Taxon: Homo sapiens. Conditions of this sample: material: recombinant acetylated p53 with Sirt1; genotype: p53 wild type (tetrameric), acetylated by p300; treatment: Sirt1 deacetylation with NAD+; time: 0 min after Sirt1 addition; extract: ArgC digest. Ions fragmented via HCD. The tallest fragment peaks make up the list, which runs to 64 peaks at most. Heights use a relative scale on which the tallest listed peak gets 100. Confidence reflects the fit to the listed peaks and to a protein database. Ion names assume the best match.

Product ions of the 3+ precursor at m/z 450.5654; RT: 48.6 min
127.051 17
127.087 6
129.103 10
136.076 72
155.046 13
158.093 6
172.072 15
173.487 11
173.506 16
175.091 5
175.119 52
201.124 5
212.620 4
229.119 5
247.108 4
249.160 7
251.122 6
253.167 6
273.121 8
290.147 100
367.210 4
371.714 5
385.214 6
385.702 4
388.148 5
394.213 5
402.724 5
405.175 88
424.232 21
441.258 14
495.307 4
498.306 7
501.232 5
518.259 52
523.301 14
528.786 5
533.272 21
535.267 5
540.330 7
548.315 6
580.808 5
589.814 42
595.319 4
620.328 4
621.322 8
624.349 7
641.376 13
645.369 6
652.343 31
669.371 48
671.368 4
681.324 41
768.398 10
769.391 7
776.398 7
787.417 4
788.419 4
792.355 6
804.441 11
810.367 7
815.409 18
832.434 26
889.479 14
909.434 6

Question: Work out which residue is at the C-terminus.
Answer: R = arginine.

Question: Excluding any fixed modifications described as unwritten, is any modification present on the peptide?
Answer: None.

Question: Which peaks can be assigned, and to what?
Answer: 290.147 y2, 405.175 y3, 136.076 imm Y, 175.119 y1, 518.259 y4, 669.371 b6, 589.814 y9²⁺, 681.324 y5, 652.343 b6-NH3, 832.434 b7, 533.272 y8²⁺, 424.232 b4-NH3, 815.409 b7-NH3, 172.072 b2, 523.301 b5-NH3, 441.258 b4, 641.376 a6, 155.046 b2-NH3, 804.441 a7, 273.121 y2-NH3, 540.330 b5, 810.367 y6, 498.306 internal-LRVE, 909.434 y7, 792.355 y6-H2O, 158.093 y1-NH3, 251.122 y4-NH3²⁺, 201.124 internal-VE-CO, 388.148 y3-NH3, 229.119 internal-VE, 501.232 y4-NH3, 580.808 y9-H2O²⁺, 212.620 b4-NH3²⁺

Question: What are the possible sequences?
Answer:
1. GNLRVEYLDDR, probability 0.99

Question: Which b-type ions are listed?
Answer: b2, b4, b5, b6 and b7.

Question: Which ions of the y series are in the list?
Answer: y1, y2, y3, y4, y5, y6, y7, y8 and y9.